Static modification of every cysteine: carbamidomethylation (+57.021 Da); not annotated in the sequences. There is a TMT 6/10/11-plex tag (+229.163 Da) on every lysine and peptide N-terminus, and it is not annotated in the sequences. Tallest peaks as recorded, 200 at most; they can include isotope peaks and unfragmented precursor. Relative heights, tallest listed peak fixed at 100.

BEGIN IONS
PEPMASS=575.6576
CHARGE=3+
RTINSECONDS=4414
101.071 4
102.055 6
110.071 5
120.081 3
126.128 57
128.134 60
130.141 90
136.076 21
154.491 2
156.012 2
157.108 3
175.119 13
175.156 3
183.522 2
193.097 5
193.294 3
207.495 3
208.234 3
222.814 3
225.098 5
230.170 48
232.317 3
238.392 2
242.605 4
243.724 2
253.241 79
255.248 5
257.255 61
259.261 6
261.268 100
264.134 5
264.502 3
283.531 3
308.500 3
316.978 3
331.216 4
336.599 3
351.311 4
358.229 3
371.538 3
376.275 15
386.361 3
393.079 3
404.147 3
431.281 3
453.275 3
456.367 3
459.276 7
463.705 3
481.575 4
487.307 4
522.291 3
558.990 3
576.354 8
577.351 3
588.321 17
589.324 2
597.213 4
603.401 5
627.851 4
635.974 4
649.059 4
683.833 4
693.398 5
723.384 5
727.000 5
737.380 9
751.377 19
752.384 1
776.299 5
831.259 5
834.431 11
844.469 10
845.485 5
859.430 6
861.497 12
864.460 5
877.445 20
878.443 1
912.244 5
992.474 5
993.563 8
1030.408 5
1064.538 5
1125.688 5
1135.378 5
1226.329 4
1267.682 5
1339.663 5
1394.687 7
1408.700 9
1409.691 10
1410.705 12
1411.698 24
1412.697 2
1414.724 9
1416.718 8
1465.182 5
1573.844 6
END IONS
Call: TQEYLAEKER
Conf.: highly likely
Modified residues: only the fixed ones
Calculated monoisotopic mass: 1723.9510 Da
Explained intensity: 38%
Cleavages seen: 7 of 9
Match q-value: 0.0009
Order not fixed by the main ion series: A6-E7, K8-E9
Fragment annotation: 175.119 [y1], 861.497 [y5], 331.216 [b1], 459.276 [b2], 588.321 [b3], 751.377 [b4], 864.460 [b5], 1064.538 [b7], 157.108 [y1-H2O], 844.469 [y5-NH3], 431.281 [a2], 723.384 [a4], 101.071 [Imm-Q], 102.055 [Imm-E], 136.076 [Imm-Y], 230.170 [cleaved tag], 126.128 [reporter ion], 128.134 [reporter ion], 130.141 [reporter ion], 589.324 [b3 13C], 752.384 [b4 13C]

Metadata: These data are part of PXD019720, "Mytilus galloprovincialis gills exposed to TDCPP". The sample was sourced from Mytilus galloprovincialis. Recorded for this sample: run type: fraction series; material: gills; mixed conditions: control, solvent control (acetone) and TDCPP 10 µg/L at 7 and 28 days; extract: high pH reversed-phase peptide fraction; fraction: fraction 3. Digestion enzyme: trypsin. Instrument for these spectra: LTQ Orbitrap Elite.